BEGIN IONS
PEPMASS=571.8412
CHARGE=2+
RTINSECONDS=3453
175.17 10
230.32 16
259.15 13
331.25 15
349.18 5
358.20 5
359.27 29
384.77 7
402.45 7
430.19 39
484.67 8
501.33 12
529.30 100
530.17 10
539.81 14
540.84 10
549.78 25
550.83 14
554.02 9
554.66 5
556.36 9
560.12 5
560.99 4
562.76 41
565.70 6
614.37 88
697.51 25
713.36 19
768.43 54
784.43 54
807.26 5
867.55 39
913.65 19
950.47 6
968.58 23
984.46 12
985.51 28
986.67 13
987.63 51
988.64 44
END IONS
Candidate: [+229.1629]-EAVPAAVTR, 99%
Chemical formula: C47[13C]4H88N13[15N]O15 | Explained intensity: 66% | Measured neutral mass: 1141.668 Da
Annotation:
175.17 → y1 +R
614.37 → y6
713.36 → y7 +V
784.43 → y8 +A
359.27 → b1 +[+229.1629]-E
430.19 → b2 +A
529.30 → b3 +V
697.51 → b5 +PA
768.43 → b6 +A
867.55 → b7 +V
968.58 → b8 +T
358.20 → y3-NH3
950.47 → b8-H2O
331.25 → a1
402.45 → a2
501.33 → a3
259.15 → y2-NH3 or y5²⁺
562.76 → prec-H2O²⁺
530.17 → b3 iso1

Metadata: Organism: Paratrimastix pyriformis. Experimental condition: material: cells; tmt channels: differential centrifugation subcellular fractions (LOPIT). Peptides were generated by digestion with trypsin. Acquisition: CID on Orbitrap Fusion. The fragment scans are low resolution (about ±0.5 m/z).